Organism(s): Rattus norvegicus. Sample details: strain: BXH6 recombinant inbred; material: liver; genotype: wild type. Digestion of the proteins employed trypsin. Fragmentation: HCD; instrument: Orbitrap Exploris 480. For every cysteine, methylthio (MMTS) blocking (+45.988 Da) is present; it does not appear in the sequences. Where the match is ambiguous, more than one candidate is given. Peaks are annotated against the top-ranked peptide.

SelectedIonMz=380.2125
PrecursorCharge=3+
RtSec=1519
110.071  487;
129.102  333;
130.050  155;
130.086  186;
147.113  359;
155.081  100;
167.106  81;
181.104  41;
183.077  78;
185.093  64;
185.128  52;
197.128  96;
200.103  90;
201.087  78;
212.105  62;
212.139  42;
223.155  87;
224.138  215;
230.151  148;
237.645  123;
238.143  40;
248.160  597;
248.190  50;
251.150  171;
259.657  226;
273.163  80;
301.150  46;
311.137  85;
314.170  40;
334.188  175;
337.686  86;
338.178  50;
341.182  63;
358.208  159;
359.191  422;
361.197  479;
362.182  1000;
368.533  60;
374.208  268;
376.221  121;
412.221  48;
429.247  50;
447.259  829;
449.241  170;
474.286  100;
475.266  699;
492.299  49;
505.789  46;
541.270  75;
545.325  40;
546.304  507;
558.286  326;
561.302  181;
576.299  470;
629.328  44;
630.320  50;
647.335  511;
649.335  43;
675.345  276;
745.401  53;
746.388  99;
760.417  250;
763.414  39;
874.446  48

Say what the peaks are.
362.182 -> b3-NH3; 447.259 -> y4; 475.266 -> b4-NH3; 248.160 -> y2; 647.335 -> y6; 546.304 -> b5-NH3; 110.071 -> immonium H; 361.197 -> b3-H2O; 576.299 -> y5; 359.191 -> y3-NH3; 147.113 -> y1; 129.102 -> y1-H2O; 558.286 -> y5-H2O; 675.345 -> b6-NH3; 374.208 -> parent-H2O+++; 760.417 -> y7; 224.138 -> b2-H2O; 130.086 -> y1-NH3; 251.150 -> LH internal; 449.241 -> y8++; 358.208 -> y3-H2O; 230.151 -> y2-H2O; 237.645 -> b4-H2O++; 376.221 -> y3; 474.286 -> b4-H2O; 746.388 -> b7-NH3; 200.103 -> AQ internal; 223.155 -> LH-CO internal; 337.686 -> b6-H2O++; 273.163 -> b5-H2O++; 183.077 -> AE-H2O internal; 201.087 -> AE internal; 745.401 -> b7-H2O; 185.128 -> LA internal; 630.320 -> y6-NH3; 338.178 -> b6-NH3++; 429.247 -> y4-H2O; 492.299 -> b4; 874.446 -> b8-NH3; 301.150 -> AQT internal; 505.789 -> y9++; 629.328 -> y6-H2O; 181.104 -> b3-H2O++; 314.170 -> LAE internal; 545.325 -> b5-H2O; 763.414 -> b7

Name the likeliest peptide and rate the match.
QLHLAEAQTK
Certainty: 0.99

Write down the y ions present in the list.
y1, y2, y3, y4, y5, y6, y7, y8 and y9.